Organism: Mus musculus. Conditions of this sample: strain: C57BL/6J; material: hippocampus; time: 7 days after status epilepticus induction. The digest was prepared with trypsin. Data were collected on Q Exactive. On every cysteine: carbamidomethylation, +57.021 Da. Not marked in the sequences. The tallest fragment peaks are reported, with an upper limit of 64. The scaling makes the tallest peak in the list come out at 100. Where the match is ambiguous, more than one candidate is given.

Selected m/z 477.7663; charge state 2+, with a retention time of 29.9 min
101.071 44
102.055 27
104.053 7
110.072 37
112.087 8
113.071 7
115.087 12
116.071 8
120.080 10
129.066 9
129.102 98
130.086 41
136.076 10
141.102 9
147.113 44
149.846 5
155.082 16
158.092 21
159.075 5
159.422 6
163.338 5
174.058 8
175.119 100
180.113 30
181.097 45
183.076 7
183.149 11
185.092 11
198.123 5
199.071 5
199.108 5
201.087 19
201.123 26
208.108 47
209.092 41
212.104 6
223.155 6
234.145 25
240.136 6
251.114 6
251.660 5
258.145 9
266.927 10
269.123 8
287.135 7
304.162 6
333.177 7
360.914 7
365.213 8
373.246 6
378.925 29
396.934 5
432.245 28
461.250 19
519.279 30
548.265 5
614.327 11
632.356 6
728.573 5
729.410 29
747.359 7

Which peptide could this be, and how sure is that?
QPPISPTSK (confidence 0.99)

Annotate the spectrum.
[(101.071, "a1"), (129.102, "y1-H2O"), (130.086, "y1-NH3"), (147.113, "y1"), (198.123, "a2"), (208.108, "b2-H2O"), (209.092, "b2-NH3"), (234.145, "y2"), (365.213, "y7++"), (432.245, "y4"), (519.279, "y5"), (632.356, "y6"), (729.410, "y7")]

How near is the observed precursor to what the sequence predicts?
Compared with the calculated m/z (477.7664), the error amounts to -0.2 ppm.